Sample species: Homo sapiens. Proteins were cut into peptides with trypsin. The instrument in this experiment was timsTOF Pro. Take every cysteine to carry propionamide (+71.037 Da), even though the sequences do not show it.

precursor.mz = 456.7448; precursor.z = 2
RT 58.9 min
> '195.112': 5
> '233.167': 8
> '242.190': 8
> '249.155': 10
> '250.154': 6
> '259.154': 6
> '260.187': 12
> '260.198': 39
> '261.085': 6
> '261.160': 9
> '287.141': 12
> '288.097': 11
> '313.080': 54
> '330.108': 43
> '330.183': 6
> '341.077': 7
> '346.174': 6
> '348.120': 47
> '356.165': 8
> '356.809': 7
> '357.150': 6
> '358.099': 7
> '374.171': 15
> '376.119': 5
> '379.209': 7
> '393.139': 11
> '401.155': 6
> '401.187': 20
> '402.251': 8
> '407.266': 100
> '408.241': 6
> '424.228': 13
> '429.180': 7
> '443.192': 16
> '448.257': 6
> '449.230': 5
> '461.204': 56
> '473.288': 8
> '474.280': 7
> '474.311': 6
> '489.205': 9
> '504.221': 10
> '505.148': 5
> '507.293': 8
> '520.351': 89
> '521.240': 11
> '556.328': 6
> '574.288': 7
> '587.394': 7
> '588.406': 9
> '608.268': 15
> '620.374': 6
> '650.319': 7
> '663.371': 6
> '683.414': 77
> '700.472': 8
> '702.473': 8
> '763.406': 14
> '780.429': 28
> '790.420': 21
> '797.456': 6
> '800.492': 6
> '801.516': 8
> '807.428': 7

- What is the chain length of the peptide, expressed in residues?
  The peptide has 7 residues.

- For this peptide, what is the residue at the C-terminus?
  The residue is lysine (K).

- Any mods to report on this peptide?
  No, nothing to report.

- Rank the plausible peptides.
  #1 DNYLFLK (confidence 99%)

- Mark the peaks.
  260.198 -> y2 +LK; 407.266 -> y3 +F; 520.351 -> y4 +L; 683.414 -> y5 +Y; 797.456 -> y6 +N; 393.139 -> b3 +DNY; 780.429 -> y6-17; 376.119 -> b3-17

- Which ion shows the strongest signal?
  At m/z 407.266 the ion is y3, which denotes the last 3 residues (FLK), charge 1+.